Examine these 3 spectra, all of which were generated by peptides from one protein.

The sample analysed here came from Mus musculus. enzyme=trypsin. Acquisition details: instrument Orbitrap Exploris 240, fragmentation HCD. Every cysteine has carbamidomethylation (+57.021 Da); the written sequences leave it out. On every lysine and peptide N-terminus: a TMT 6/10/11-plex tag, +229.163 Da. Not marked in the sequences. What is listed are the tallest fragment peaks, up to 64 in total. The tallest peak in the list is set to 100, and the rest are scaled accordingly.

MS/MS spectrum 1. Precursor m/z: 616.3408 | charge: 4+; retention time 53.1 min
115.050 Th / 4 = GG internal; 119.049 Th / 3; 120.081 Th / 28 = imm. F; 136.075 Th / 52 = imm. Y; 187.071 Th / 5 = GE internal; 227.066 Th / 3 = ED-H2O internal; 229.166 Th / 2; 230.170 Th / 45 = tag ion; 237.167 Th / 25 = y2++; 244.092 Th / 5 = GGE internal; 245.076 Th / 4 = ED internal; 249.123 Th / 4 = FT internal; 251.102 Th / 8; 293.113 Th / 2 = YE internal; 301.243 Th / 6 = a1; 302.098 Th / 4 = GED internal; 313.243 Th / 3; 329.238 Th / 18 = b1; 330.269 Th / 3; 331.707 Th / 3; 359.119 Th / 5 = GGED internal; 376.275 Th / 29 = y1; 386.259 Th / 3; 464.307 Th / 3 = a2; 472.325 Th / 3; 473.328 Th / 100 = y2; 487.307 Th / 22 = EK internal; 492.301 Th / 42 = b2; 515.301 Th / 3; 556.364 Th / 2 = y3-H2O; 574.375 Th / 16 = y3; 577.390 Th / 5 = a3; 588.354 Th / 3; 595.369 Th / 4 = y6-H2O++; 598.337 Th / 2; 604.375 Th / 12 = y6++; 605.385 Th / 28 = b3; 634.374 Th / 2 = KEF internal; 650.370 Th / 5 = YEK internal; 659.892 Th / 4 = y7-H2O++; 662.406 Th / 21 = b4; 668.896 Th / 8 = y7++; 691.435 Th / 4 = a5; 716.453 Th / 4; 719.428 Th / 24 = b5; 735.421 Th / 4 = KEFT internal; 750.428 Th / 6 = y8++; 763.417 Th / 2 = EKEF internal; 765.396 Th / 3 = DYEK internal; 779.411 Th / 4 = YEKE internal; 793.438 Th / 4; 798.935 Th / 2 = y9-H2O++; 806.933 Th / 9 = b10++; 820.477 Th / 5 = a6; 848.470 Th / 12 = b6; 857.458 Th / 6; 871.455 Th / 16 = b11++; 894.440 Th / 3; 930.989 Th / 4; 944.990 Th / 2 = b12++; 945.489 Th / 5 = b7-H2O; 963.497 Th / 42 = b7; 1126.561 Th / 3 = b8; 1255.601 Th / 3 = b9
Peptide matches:
1. VYIGGEDYEKEFTPK - secure

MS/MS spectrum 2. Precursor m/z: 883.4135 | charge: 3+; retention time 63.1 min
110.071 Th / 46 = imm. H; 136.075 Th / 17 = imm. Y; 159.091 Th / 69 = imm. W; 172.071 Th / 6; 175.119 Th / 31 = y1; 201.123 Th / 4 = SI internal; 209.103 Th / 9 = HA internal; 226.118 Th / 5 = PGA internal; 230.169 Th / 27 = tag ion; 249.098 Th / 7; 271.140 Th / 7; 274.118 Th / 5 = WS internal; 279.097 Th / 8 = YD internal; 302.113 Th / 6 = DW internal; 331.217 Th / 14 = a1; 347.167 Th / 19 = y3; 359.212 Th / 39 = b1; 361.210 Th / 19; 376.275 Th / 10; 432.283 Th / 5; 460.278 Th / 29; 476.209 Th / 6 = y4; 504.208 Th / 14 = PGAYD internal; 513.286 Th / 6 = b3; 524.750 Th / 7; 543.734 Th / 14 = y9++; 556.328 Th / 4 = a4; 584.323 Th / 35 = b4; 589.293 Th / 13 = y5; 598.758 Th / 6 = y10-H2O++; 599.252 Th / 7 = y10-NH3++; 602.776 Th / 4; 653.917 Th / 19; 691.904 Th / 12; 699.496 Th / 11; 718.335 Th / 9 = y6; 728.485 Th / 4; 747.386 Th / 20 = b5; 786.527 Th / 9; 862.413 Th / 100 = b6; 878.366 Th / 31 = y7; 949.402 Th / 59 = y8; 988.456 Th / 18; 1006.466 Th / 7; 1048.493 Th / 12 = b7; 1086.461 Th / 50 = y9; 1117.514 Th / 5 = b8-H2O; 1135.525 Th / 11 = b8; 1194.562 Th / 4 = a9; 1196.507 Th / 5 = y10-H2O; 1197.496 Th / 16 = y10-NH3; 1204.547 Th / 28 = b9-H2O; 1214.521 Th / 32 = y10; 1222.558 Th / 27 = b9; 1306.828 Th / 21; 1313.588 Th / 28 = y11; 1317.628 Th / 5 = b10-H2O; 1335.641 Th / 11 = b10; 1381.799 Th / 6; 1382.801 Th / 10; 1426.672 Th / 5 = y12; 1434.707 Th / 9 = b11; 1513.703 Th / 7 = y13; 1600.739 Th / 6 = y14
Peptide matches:
1. EPGAYDWSSIVQHACELEGDR - secure

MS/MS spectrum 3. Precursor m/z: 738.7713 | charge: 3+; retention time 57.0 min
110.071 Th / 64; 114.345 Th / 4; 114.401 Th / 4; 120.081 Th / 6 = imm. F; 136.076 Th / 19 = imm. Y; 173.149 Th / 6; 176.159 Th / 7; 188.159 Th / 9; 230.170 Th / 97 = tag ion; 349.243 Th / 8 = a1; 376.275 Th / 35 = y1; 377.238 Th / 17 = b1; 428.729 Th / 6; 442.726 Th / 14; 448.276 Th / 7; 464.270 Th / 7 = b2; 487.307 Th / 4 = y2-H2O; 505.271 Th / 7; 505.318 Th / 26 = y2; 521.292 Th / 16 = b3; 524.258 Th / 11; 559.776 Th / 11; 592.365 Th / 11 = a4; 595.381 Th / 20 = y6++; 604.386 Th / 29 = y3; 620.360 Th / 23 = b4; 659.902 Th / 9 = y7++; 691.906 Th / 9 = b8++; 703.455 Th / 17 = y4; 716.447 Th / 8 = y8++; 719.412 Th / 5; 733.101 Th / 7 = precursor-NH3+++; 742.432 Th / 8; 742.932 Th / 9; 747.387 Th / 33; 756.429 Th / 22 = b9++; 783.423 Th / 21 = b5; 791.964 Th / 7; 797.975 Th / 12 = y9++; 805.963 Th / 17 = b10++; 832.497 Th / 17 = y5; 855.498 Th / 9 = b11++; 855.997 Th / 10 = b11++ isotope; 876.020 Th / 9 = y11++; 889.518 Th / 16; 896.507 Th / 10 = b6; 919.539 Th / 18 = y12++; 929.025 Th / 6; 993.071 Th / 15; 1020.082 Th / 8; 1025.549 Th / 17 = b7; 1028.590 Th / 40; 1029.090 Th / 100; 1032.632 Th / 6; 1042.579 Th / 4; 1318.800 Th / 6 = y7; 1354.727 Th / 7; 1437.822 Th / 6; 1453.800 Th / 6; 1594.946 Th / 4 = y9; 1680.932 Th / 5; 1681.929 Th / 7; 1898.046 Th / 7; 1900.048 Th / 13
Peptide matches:
1. FSGVYLEKEVVEK - secure

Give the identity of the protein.
Indolethylamine N-methyltransferase (Inmt, P40936).

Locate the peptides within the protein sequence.
VYIGGEDYEKEFTPK (5-19), EPGAYDWSSIVQHACELEGDR (102-122), FSGVYLEKEVVEK (212-224).

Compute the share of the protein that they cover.
49 of 264 residues (19%).